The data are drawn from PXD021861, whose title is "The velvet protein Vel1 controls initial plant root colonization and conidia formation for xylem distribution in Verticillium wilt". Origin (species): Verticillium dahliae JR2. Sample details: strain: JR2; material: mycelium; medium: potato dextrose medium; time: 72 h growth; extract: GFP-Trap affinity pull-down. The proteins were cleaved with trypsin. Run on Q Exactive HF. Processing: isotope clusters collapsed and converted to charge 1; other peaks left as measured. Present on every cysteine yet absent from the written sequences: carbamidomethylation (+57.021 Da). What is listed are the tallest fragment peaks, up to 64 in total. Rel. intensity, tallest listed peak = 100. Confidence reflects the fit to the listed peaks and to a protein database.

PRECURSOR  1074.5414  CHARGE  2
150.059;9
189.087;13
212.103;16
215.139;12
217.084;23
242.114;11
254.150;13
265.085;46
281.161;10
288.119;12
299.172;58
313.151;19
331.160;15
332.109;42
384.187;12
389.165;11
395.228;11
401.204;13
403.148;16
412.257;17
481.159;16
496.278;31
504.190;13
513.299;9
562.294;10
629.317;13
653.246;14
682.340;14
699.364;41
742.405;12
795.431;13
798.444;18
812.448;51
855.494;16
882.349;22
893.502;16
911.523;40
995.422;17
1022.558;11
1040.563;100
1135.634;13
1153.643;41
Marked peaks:
* 150.059 = y1 +M
* 265.085 = y2 +D
* 481.159 = y4 +SE
* 653.246 = y6 +TA
* 882.349 = y9 +TGA
* 995.422 = y10 +I
* 299.172 = b3 +QAV
* 412.257 = b4 +I
* 513.299 = b5 +T
* 699.364 = b7 +GE
* 812.448 = b8 +L
* 911.523 = b9 +V
* 1040.563 = b10 +E
* 1153.643 = b11 +I
* 281.161 = b3-H2O
* 395.228 = b4-NH3
* 496.278 = b5-NH3
* 682.340 = b7-NH3
* 795.431 = b8-NH3
* 893.502 = b9-H2O
* 1022.558 = b10-H2O
* 1135.634 = b11-H2O
* 189.087 = int(SE-CO)
* 215.139 = int(IT)
* 217.084 = int(SE)
* 288.119 = int(TGE)
* 331.160 = int(TGAT)
* 332.109 = int(SED)
* 389.165 = int(TASE)
* 401.204 = int(ITGE)
* 403.148 = int(ASED)
Rank 1: QAVITGELVEIITGATASEDM - 99%
Molecular formula: C91H154N22O35S; Precursor mass error: +0.7 ppm; Intensity explained: 83%; Backbone bonds with an ion: 13 of 20; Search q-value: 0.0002; Source protein: ATP synthase subunit gamma (BJF96_g4716, A0A2J8DV25); Location: 281-301